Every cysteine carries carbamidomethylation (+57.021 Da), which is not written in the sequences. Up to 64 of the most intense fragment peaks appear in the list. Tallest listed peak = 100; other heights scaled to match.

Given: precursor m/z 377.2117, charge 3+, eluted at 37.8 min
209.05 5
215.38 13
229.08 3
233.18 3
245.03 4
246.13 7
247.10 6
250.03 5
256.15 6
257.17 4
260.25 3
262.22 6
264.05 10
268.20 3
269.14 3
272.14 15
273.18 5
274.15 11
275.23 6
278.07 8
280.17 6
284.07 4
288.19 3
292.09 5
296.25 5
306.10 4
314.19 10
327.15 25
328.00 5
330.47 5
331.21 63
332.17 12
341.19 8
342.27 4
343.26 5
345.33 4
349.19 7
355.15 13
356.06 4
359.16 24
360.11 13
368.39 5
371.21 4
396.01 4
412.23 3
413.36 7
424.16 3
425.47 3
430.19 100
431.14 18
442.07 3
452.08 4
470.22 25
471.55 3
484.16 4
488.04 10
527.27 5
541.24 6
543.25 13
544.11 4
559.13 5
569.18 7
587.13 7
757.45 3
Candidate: ESGVDVIVGVR (near certain)
Modified residues: none
Error: -0.5 ppm
Share of listed intensity explained: 45%
Source protein: Ketol-acid reductoisomerase (NADP(+)) (ilvC, P37253)
Location: 38-48
Protein's organism: Bacillus subtilis
Assignments:
209.05 5 n/a
215.38 13 n/a
229.08 3 n/a
233.18 3 n/a
245.03 4 n/a
246.13 7 n/a
247.10 6 n/a
250.03 5 n/a
256.15 6 n/a
257.17 4 n/a
260.25 3 n/a
262.22 6 n/a
264.05 10 n/a
268.20 3 n/a
269.14 3 n/a
272.14 15 y5++
273.18 5 n/a
274.15 11 y2
275.23 6 n/a
278.07 8 n/a
280.17 6 n/a
284.07 4 n/a
288.19 3 n/a
292.09 5 n/a
296.25 5 n/a
306.10 4 n/a
314.19 10 y3-NH3
327.15 25 n/a
328.00 5 n/a
330.47 5 n/a
331.21 63 y3
332.17 12 n/a
341.19 8 n/a
342.27 4 n/a
343.26 5 n/a
345.33 4 n/a
349.19 7 n/a
355.15 13 b4-H2O
356.06 4 b4-H2O isotope
359.16 24 n/a
360.11 13 n/a
368.39 5 n/a
371.21 4 n/a
396.01 4 n/a
412.23 3 n/a
413.36 7 n/a
424.16 3 n/a
425.47 3 n/a
430.19 100 y4
431.14 18 y4 isotope
442.07 3 n/a
452.08 4 n/a
470.22 25 n/a
471.55 3 n/a
484.16 4 n/a
488.04 10 b5
527.27 5 n/a
541.24 6 n/a
543.25 13 y5
544.11 4 y5 isotope
559.13 5 n/a
569.18 7 n/a
587.13 7 b6
757.45 3 y7

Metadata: Species sampled: Bacillus subtilis subsp. subtilis NCIB 3610 = ATCC 6051 = DSM 10. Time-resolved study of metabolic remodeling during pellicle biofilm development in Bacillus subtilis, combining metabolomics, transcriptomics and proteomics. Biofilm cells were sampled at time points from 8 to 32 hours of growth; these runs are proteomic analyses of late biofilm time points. Experimental condition: strain: NCIB 3610; material: pellicle biofilm cells; time: 32 h. Digestion was done with trypsin. Ions fragmented via HCD. Fragments were measured at unit resolution, so match them within 0.5 m/z.